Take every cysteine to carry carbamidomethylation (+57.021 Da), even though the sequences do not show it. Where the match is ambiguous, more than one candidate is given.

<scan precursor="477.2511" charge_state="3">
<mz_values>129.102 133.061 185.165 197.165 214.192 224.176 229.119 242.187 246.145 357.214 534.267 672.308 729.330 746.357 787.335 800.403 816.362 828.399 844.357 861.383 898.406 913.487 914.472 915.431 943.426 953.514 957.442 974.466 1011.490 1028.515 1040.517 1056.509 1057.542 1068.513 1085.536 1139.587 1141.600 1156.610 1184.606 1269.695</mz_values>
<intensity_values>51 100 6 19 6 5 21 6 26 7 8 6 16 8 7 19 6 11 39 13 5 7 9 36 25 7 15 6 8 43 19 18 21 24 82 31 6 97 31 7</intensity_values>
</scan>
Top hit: KIDGSERQNGVLN
Match confidence: 99%
Mods: none
Formula: C58H100N20O22
Backbone bonds with an ion: 7 of 12
Marked peaks: 133.061 y1, 1156.610 a11, 1085.536 b10, 1028.515 b9, 1184.606 b11, 246.145 y2, 1068.513 b10-NH3, 229.119 y2-NH3, 1057.542 a10, 1056.509 y10-NH3, 914.472 b8, 1011.490 b9-NH3, 534.267 b10-H2O^2, 357.214 b3, 242.187 b2, 214.192 a2, 224.176 b2-H2O

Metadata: The sample analysed here came from Caenorhabditis elegans. Conditions of this sample: strain: syp-4::ha(ie29); gfp::cosa-1(meIs8); genotype: HA-tagged SYP-4, GFP-tagged COSA-1; material: meiotic nuclei from germline; time: young adult (48 hours after L1); medium: peptone-enriched nematode growth medium with E. coli OP50; treatment: bait: anti-HA antibody (SYP-4::HA); extract: anti-HA immunoprecipitation, in-gel digestion. The protease here was chymotrypsin.